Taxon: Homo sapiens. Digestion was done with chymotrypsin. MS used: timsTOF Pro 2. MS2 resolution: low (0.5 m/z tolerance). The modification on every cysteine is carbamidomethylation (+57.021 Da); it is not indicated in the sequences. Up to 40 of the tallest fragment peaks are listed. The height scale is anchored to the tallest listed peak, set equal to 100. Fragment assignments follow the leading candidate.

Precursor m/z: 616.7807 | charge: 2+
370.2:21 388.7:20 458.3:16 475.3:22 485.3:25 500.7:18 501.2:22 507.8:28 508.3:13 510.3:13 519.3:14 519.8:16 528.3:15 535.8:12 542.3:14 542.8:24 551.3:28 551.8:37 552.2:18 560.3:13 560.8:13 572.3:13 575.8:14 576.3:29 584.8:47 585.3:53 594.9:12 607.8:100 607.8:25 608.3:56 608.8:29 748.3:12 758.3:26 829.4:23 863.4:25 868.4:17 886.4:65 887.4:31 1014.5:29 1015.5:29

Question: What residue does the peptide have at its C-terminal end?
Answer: Leucine or isoleucine, L/I.

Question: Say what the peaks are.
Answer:
- y3 +HTL, 370.2
- y4 +D, 485.3
- y7 +GTD, 758.3
- y8 +A, 829.4
- y9 +G, 886.4
- y10 +K, 1014.5
- y10^2, 507.8
- b5, 475.3
- b8 +GTD, 748.3
- b9 +D, 863.4
- y9-H2O, 868.4
- b5-NH3, 458.3
- prec-H2O^2, 607.8
- y9 isotope, 887.4

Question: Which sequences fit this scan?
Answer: AM(ox)KGAGTDDHTL
Assignment confidence: 0.99

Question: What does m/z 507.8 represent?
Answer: Assignment for m/z 507.8: y10^2, i.e. the last 10 residues (KGAGTDDHTL), charge 2+.

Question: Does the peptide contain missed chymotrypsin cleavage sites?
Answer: It has none.